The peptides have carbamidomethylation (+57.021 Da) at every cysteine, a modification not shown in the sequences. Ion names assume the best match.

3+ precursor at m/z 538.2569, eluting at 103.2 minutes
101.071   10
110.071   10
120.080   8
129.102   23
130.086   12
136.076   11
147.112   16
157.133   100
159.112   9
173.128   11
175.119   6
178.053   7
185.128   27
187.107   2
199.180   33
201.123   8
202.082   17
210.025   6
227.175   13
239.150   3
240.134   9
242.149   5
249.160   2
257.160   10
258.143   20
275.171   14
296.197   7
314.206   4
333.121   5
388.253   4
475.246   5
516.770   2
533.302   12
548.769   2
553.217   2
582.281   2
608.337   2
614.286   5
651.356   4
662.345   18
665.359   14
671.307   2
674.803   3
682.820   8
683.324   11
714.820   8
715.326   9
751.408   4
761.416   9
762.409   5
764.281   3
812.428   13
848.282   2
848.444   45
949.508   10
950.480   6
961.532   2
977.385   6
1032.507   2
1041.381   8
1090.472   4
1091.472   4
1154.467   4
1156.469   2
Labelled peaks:
- 101.07: Q immonium
- 110.07: H immonium
- 120.08: F immonium
- 129.10: y_1-H2O
- 130.09: y_1-NH3
- 136.08: Y immonium
- 147.11: y_1
- 157.13: a_2
- 173.13: internal LS-CO
- 185.13: b_2
- 201.12: internal LS
- 202.08: internal SN
- 242.15: internal IQ
- 257.16: y_2-H2O
- 258.14: y_2-NH3
- 275.17: y_2
- 333.12: internal SNM
- 388.25: y_3
- 475.25: y_8²⁺
- 548.77: y_9²⁺
- 582.28: y_10-CH4SO²⁺
- 608.34: y_5
- 614.29: y_10²⁺
- 665.36: y_6
- 671.31: y_11²⁺
- 682.82: y_12-CH4SO²⁺
- 683.32: y_12-CH4SO²⁺ iso1
- 714.82: y_12²⁺
- 715.33: y_12²⁺ iso1
- 812.43: y_7
Peptide candidates: {"ALSNMM[+15.9949]HFGGYIQK": "moderate", "ALSNM[+15.9949]MHFGGYIQK": "very weak"}

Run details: Species listed for the study: Homo sapiens and Mus musculus. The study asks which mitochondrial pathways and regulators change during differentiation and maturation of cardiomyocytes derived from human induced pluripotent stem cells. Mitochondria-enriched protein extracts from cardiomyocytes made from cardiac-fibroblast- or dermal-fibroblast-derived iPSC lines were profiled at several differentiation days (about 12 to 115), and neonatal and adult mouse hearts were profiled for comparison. Sample conditions: material: iPSC-derived cardiomyocytes; time: day 105 of differentiation; extract: mitochondria-enriched protein extract. enzyme=trypsin. Recorded on Q Exactive.